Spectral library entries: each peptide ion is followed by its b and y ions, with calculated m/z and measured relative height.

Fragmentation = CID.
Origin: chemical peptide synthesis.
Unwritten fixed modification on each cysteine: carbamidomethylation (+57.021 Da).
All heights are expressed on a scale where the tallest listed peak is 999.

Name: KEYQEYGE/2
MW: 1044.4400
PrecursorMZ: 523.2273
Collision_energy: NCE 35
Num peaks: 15
148.0604 20 y1
205.0819 430 y2
258.1448 30 b2
339.6583 20 b5^2+
368.1452 340 y3
421.2082 220 b3
449.7007 130 b7^2+
497.1878 350 y4
549.2667 300 b4
625.2464 160 y5
678.3093 529 b5
788.3098 130 y6
841.3727 999 b6
898.3941 430 b7
917.3523 30 y7

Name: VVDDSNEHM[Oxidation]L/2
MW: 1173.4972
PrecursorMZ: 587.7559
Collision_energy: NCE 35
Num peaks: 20
199.1441 170 b2
279.1373 20 y2
314.1711 70 b3
373.6605 10 y6^2+
416.1962 110 y3
429.1980 80 b4
431.1740 10 y7^2+
488.6875 90 y8^2+
516.2300 40 b5
522.2086 160 b9^2+
538.2217 140 y9^2+
545.2388 90 y4
630.2729 20 b6
659.2817 80 y5
746.3138 100 y6
759.3156 50 b7
861.3407 160 y7
896.3745 30 b8
976.3677 999 y8
1075.4360 30 y9

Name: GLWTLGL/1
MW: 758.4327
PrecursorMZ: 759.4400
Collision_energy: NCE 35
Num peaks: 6
357.1921 50 b3
403.2551 100 y4
458.2398 233 b4
571.3239 999 b5
589.3344 100 y5
628.3453 533 b6

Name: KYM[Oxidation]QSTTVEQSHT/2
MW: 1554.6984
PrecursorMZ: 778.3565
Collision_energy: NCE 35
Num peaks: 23
257.1244 158 y2
344.1565 210 y3
439.2010 105 b3
472.2150 158 y4
567.2595 105 b4
601.2576 789 y5
632.7773 158 y11^2+
654.2916 105 b5
700.3260 315 y6
714.3090 579 y12^2+
718.8274 999 b12^2+
755.3392 263 b6
801.3737 421 y7
856.3869 158 b7
902.4214 421 y8
955.4553 579 b8
989.4534 473 y9
1084.4979 579 b9
1117.5120 315 y10
1212.5565 368 b10
1264.5474 263 y11
1299.5885 631 b11
1427.6107 158 y12

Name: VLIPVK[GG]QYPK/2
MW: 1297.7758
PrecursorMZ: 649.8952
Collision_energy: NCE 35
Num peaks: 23
213.1598 130 b2
244.1656 70 y2
326.2438 80 b3
382.7551 30 b6^2+
389.2163 60 y5^2+
407.2289 30 y3
423.2966 30 b4
446.7844 20 b7^2+
487.2769 999 y7^2+
522.3650 60 b5
528.3160 30 b8^2+
535.2875 130 y4
543.8190 539 y8^2+
576.8424 30 b9^2+
600.3610 80 y9^2+
764.5029 30 b6
777.4254 50 y5
876.4938 20 y6
892.5615 40 b7
973.5466 619 y7
1055.6248 30 b8
1086.6306 40 y8
1152.6776 20 b9

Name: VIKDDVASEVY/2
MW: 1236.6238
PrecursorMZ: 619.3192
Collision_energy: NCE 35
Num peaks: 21
182.0812 110 y1
213.1598 60 b2
281.1496 210 y2
341.2547 40 b3
410.1922 40 y3
414.7267 20 b8^2+
456.2816 50 b4
479.2480 629 b9^2+
497.2242 170 y4
528.7822 909 b10^2+
568.2613 170 y5
569.7850 40 y10^2+
571.3086 80 b5
667.3297 30 y6
670.3770 370 b6
741.4141 380 b7
828.4462 190 b8
897.3836 60 y8
957.4888 999 b9
1025.4786 280 y9
1056.5571 649 b10

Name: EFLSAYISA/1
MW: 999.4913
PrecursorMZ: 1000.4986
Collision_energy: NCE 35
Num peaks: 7
390.2024 20 b3
548.2715 90 b5
611.3035 40 y6
711.3348 450 b6
724.3876 50 y7
824.4189 999 b7
911.4509 420 b8

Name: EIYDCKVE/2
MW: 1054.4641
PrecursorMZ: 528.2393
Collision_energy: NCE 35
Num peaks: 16
243.1339 140 b2
247.1288 110 y2
325.6443 20 y5^2+
375.2238 400 y3
405.1786 50 b6^2+
406.1973 50 b3
407.1760 999 y6^2+
454.7128 50 b7^2+
463.7180 50 y7^2+
521.2242 30 b4
535.2545 270 y4
650.2814 589 y5
681.2549 20 b5
809.3498 40 b6
813.3447 639 y6
908.4182 150 b7

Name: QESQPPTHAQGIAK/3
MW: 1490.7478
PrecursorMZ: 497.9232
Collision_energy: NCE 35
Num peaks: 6
345.1405 20 b3
461.7589 59 y9^2+
488.7278 39 b9^2+
510.2853 999 y10^2+
617.8306 118 y12^2+
768.3522 59 b7

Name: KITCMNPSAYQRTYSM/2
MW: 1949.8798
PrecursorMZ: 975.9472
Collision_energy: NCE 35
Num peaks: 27
583.7703 20 b10^2+
634.3051 78 b5
657.3025 137 y5
724.8185 78 y12^2+
725.8501 98 b12^2+
748.3480 176 b6
776.3740 118 b13^2+
785.3610 137 y6
804.8338 39 y13^2+
845.4008 39 b7
855.3577 78 y14^2+
857.9056 392 b14^2+
901.4216 255 b15^2+
911.8997 725 y15^2+
932.4329 59 b8
948.4244 235 y7
1003.4700 78 b9
1019.4615 98 y8
1106.4935 78 y9
1166.5333 78 b10
1203.5463 999 y10
1294.5918 59 b11
1317.5892 313 y11
1448.6296 118 y12
1608.6604 118 y13
1709.7080 176 y14
1822.7921 39 y15